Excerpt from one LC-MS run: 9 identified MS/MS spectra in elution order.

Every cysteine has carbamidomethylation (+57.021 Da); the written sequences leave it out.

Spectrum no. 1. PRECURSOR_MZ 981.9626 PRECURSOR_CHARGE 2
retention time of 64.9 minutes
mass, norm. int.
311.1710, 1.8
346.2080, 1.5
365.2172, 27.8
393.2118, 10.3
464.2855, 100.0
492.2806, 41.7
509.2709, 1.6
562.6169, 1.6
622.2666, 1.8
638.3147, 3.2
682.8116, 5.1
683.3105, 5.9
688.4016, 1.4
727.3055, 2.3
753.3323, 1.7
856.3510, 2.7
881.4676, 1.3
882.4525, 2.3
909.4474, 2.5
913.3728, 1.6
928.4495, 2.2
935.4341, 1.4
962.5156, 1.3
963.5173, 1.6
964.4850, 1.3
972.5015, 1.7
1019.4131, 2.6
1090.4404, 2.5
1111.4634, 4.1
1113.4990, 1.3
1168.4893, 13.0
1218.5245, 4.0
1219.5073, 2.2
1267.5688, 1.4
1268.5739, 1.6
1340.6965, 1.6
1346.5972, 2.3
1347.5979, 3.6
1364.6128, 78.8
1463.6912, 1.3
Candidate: [Acetyl]-QVMVVPVGPTCDEYAQK 99%
Chemical formula: C85H135N21O28S2; Error: -6.1 ppm; Source protein: Threonine--tRNA ligase 1, cytoplasmic (TARS1, P26639)
Fragment ions:
1364.6128	y12
1168.4893	y10
683.3105	y12(2+)+i
682.8116	y12(2+)
1111.4634	y9
1347.5979	y12-NH3
638.3147	y5
1346.5972	y12-H2O
753.3323	y6
913.3728	y7
1268.5739	y11+i
509.2709	y4
346.2080	y3
1267.5688	y11
1463.6912	y13

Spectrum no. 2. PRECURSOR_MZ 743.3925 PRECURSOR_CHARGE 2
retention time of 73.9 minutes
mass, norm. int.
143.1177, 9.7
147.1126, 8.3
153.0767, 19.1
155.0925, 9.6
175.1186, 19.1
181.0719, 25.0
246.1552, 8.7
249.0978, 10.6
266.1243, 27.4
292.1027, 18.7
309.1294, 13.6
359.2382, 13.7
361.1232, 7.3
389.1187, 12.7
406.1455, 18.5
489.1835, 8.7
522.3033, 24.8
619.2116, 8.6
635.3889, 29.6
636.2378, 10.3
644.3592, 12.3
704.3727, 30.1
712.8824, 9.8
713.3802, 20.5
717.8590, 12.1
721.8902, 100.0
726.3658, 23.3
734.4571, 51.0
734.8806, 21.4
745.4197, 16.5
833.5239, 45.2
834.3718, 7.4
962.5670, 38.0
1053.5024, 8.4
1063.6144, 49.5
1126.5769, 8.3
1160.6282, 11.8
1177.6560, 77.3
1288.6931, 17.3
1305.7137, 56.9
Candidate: [Carbamyl]-HQNTEVVLYLAR 99%
Chemical formula: C65H104N20O20; Error: -2.1 ppm; Source protein: RNA polymerase-associated protein CTR9 homolog (CTR9, Q6PD62)
Fragment ions:
1177.6560	y10
1305.7137	y11
734.4571	y6
1063.6144	y9
833.5239	y7
962.5670	y8
635.3889	y5
181.0719	b1
522.3033	y4
734.8806	precursor-NH3(2+)
175.1186	y1
153.0767	a1
292.1027	b2-NH3
406.1455	b3-NH3
1288.6931	y11-NH3
359.2382	y3
309.1294	b2
644.3592	y11-H2O(2+)
1160.6282	y10-NH3
636.2378	b5-NH3
246.1552	y2
834.3718	b7-NH3

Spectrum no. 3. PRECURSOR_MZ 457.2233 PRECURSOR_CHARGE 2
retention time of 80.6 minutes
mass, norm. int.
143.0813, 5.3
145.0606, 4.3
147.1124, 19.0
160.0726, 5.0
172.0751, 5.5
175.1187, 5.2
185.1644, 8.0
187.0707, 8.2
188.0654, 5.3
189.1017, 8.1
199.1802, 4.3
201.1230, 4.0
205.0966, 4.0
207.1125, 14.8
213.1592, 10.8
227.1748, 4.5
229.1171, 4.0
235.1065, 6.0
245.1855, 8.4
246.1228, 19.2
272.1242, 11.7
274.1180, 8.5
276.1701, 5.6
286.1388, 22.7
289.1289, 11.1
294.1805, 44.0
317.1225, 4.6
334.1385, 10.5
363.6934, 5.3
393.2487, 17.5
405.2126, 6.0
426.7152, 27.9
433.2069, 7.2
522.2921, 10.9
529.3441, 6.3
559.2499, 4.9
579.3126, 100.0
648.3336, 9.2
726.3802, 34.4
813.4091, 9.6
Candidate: [Carbamyl]-GSFGEVFK 99%
Chemical formula: C42H60N10O13; Error: -2.3 ppm
Fragment ions:
579.3126	y5
294.1805	y2
726.3802	y6
286.1388	internal-GEV
147.1124	y1
393.2487	y3
207.1125	internal-SF-CO
522.2921	y4
334.1385	internal-FGE
813.4091	y7
187.0707	internal-GE
433.2069	internal-FGEV
235.1065	internal-SF
276.1701	y2-H2O
188.0654	b2
363.6934	y6(2+)
160.0726	a2
317.1225	b3-H2O
229.1171	internal-EV
201.1230	internal-EV-CO
205.0966	internal-FG

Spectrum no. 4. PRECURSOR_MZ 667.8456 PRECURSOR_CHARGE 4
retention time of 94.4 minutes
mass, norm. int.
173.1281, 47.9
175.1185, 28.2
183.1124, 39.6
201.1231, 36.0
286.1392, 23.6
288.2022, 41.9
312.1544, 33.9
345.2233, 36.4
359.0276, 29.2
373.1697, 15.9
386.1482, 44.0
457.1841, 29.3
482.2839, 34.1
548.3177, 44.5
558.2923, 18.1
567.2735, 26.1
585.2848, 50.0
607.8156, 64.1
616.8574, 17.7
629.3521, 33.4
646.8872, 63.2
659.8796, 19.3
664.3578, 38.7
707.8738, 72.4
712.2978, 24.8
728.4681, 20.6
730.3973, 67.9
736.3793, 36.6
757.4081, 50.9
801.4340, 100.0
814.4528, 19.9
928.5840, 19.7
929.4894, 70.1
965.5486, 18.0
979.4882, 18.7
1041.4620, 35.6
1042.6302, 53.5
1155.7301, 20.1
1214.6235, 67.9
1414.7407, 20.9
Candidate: VTEPSAPCQALVSIGDLQATFHGIR isolated at M+1 90%
Chemical formula: C116H187N33O37S; Source protein: Serine/threonine-protein phosphatase 6 regulatory subunit 1 (PPP6R1, Q9UPN7)
Fragment ions:
801.4340	y7
707.8738	y13(2+)
929.4894	y8
730.3973	y6
1214.6235	y11
607.8156	y11(2+)
757.4081	y14(2+)
585.2848	b6
173.1281	a2
386.1482	internal-PCQ
288.2022	y2
183.1124	b2-H2O
664.3578	y12(2+)
345.2233	y3
201.1231	b2
1041.4620	b10
482.2839	y4
312.1544	b3-H2O
629.3521	y5
457.1841	internal-APCQ
175.1185	y1
567.2735	b6-H2O
286.1392	internal-IGD
1414.7407	y13
373.1697	internal-SIGD

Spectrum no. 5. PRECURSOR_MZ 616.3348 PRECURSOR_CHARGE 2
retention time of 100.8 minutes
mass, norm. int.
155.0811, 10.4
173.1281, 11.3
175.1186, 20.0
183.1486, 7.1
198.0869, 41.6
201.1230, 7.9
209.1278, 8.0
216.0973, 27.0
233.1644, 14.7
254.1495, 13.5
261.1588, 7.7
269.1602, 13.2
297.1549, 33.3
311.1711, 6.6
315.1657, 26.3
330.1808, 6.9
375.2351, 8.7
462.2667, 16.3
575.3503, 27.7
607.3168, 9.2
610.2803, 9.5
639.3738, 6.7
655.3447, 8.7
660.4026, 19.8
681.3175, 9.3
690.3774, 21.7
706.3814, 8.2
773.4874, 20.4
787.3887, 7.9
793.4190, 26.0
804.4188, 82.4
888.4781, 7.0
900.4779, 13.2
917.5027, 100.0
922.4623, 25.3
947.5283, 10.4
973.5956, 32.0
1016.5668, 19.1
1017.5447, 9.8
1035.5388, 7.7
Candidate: [Carbamyl]-ATVLNDLSSLR 99%
Chemical formula: C51H90N16O19; Error: -1.4 ppm; Source protein: Centrosomal protein of 135 kDa (CEP135, Q66GS9)
Fragment ions:
917.5027	y8
804.4188	y7
198.0869	b2-H2O
297.1549	b3-H2O
575.3503	y5
216.0973	b2
315.1657	b3
690.3774	y6
175.1186	y1
1016.5668	y9
462.2667	y4
900.4779	y8-NH3
173.1281	internal-TV-CO
375.2351	y3
201.1230	internal-TV
787.3887	y7-NH3

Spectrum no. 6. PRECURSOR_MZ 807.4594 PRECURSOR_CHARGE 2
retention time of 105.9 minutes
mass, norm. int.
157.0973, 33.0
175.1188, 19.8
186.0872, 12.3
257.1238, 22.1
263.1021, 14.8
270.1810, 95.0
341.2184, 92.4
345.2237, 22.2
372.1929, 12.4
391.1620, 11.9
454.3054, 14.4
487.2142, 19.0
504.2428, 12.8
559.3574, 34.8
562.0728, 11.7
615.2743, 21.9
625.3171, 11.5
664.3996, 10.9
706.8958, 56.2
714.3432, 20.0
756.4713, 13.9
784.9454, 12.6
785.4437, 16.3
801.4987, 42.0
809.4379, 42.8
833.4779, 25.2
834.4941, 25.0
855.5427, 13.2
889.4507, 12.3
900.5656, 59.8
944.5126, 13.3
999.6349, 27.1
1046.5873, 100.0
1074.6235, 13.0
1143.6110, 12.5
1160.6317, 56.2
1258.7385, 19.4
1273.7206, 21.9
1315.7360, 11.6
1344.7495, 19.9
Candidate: [Carbamyl]-LLALNPDAVELFKK 90%
Chemical formula: C75H124N18O21; Error: -9.0 ppm; Source protein: Ubiquitin-associated domain-containing protein 1 (UBAC1, Q9BSL1)
Fragment ions:
1046.5873	y9
270.1810	b2
341.2184	b3
1160.6317	y10
157.0973	b1
1273.7206	y11
1344.7495	y12
454.3054	b4
1143.6110	y10-NH3
625.3171	internal-PDAVEL
664.3996	y5

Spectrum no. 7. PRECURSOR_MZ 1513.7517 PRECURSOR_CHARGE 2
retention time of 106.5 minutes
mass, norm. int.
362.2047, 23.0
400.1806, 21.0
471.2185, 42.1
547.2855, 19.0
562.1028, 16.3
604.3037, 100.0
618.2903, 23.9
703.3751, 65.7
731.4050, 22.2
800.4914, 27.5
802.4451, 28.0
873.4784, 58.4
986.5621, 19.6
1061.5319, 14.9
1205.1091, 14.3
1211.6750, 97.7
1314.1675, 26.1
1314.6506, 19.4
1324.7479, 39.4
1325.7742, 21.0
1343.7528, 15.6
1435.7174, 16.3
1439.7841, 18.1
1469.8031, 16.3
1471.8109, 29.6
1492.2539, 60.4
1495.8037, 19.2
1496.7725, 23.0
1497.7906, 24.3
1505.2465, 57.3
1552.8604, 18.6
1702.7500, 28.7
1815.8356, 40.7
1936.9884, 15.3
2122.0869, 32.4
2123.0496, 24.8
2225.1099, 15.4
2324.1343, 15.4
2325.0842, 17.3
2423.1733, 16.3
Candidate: [Carbamyl]-LQDAFSSIGQSCHLDLPQIAVVGGQSAGK 99%
Chemical formula: C129H208N38O44S; Error: -1.3 ppm; Source protein: Dynamin-2 (DNM2, P50570)
Fragment ions:
604.3037	y7
1211.6750	y13
703.3751	y8
873.4784	y10
1505.2465	precursor-NH3(2+)
471.2185	b4
1815.8356	b16
1324.7479	y14
2122.0869	y21
1702.7500	b15
802.4451	y9
1314.1675	y26(2+)
618.2903	b5
362.2047	y4
400.1806	b3
986.5621	y11
547.2855	y6
1552.8604	y16
1439.7841	y15
2423.1733	b22
1435.7174	y28(2+)
2225.1099	b20
2324.1343	b21
1936.9884	y19
1061.5319	y21(2+)
1205.1091	y24(2+)

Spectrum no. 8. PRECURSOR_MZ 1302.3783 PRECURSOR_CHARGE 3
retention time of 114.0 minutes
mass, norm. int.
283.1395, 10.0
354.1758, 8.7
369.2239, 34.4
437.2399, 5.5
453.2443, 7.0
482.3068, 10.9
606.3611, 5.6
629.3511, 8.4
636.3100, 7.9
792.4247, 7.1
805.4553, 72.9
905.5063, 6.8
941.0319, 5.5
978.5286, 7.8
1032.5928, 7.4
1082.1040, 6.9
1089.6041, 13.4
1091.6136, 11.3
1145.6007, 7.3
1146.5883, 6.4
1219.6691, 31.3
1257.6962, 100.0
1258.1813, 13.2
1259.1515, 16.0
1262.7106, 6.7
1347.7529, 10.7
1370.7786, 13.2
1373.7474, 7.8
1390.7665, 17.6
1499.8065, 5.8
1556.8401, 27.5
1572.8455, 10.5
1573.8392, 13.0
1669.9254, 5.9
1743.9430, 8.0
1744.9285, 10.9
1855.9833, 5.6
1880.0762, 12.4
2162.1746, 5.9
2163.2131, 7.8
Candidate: [Carbamyl]-KPGILGDSPLGALQPGAQPANPLLGELPAGGGLPPELPPR 90%
Chemical formula: C176H286N48O52; Error: -2.0 ppm; Source protein: Ribonucleoprotein PTB-binding 1 (RAVER1, Q8IY67)
Fragment ions:
1257.6962	y13
805.4553	y7
369.2239	y3
1556.8401	y16
1390.7665	b14
1089.6041	y11
1370.7786	y14
1258.1813	y26(2+)
1880.0762	y19
482.3068	y4
283.1395	internal-QPG
354.1758	internal-QPGA
629.3511	y13(2+)
1743.9430	b18
1373.7474	b14-NH3
453.2443	internal-PAGGGL
1262.7106	b13
1669.9254	y17
606.3611	internal-PANPLL
437.2399	internal-LPPE

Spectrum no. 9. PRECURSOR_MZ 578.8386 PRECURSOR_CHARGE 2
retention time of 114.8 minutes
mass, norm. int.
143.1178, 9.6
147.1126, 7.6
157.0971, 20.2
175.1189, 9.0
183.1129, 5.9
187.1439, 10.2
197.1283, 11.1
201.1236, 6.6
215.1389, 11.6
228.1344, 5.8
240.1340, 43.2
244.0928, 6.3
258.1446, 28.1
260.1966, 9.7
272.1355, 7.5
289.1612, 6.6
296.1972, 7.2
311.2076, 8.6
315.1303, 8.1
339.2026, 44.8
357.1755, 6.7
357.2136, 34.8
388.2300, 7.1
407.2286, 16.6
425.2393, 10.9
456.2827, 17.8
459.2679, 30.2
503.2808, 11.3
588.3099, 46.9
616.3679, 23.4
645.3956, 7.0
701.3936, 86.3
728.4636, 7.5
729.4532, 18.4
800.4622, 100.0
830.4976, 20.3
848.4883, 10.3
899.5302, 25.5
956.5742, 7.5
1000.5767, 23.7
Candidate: [Carbamyl]-LTVVLEAVNR 99%
Chemical formula: C50H89N15O16; Error: +1.3 ppm; Source protein: Gamma-parvin (PARVG, Q9HBI0)
Fragment ions:
800.4622	y7
701.3936	y6
588.3099	y5
339.2026	b3-H2O
240.1340	b2-H2O
357.2136	b3
459.2679	y4
258.1446	b2
899.5302	y8
1000.5767	y9
157.0971	b1
456.2827	b4
175.1189	y1
272.1355	y2-NH3
388.2300	y3
289.1612	y2
201.1236	internal-TV
183.1129	internal-TV-H2O

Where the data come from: Sampled organism(s): Homo sapiens. Recorded for this sample: strain: NB4; material: cells; medium: RPMI-1640; method: label-free nanoLC-MS/MS, Q Exactive, Top10 HCD. The protein sample was treated with trypsin for digestion. Fragmented by HCD.